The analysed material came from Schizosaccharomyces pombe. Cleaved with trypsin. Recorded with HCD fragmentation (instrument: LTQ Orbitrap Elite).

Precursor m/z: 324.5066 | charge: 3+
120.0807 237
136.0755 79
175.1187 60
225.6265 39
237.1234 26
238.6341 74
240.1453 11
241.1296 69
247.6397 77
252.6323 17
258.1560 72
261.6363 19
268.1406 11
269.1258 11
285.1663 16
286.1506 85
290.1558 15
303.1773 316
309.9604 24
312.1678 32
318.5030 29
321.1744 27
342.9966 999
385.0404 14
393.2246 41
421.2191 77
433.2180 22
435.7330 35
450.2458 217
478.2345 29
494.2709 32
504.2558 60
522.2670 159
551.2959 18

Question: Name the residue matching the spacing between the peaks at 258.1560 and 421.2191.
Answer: The residue matching the gap of 163.0631 is tyrosine (Y), residue mass 163.0633.

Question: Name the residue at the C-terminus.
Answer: Arginine [R].

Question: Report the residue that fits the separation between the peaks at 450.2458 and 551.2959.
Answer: Gap of 101.0501 observed, consistent with residue mass 101.0477 for threonine (T).

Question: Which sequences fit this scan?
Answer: TRYTFQR - 99%

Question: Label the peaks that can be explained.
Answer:
303.1773,y2
120.0807,imm F
450.2458,y3
522.2670,b4
286.1506,y2-NH3
136.0755,imm Y
421.2191,b3
258.1560,b2
241.1296,b2-NH3
175.1187,y1
504.2558,b4-H2O
393.2246,a3
225.6265,y3++
435.7330,y6++
494.2709,a4
318.5030,parent-H2O+++
433.2180,y3-NH3
261.6363,b4++
551.2959,y4
252.6323,b4-H2O++
285.1663,y2-H2O
240.1453,b2-H2O

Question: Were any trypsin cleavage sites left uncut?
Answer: Missed sites: 1, after R2.

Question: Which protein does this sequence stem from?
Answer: Large ribosomal subunit protein eL21A (rpl2101, Q9UUC1), residues 11 to 17; it is shared, with other genes numbering 1.